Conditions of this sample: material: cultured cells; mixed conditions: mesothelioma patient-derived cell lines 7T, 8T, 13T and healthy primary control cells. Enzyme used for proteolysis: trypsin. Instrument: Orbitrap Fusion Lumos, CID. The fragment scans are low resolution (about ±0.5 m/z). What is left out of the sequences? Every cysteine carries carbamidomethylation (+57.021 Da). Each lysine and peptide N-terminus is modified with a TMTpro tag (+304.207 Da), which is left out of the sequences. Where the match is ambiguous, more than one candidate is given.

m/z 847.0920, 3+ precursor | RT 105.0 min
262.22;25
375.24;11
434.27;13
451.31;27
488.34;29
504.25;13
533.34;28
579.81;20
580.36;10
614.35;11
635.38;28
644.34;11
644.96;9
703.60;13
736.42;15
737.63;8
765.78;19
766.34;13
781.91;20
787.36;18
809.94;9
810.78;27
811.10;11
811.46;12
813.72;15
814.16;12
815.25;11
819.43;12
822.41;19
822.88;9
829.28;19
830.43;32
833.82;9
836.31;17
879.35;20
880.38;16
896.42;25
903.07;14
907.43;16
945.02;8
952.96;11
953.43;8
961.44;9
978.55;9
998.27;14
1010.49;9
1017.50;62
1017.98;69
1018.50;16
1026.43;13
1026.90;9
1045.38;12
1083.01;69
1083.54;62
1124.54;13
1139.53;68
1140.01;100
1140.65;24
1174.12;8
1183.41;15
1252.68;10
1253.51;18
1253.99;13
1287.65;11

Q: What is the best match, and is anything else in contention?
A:
  EVPDGENLEQDLCTFLISR (99%)

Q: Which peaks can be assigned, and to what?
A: y2+ (262.22) | y3+ (375.24) | b1+ (434.27) | y4+ (488.34) | b2+ (533.34) | y5+ (635.38) | b9++ (644.34) | y6+ (736.42) | b11++ (766.34) | b12++ (822.41) | y7+ (896.42) | b14++ (952.96) | b15-H2O++ or a7+ (1017.50) | b15++ (1026.43) | b16++ (1083.01) | y9+ (1124.54) | b17++ (1140.01) | b18-H2O++ (1174.12) | b18++ (1183.41) | y10+ (1252.68) | b9+ (1287.65)

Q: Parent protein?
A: Phosphatidylinositol 3-kinase catalytic subunit type 3 (PIK3C3, Q8NEB9), residues 464 to 482.

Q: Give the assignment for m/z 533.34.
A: That peak, m/z 533.34, is b2+: the first 2 residues (EV), charge 1+.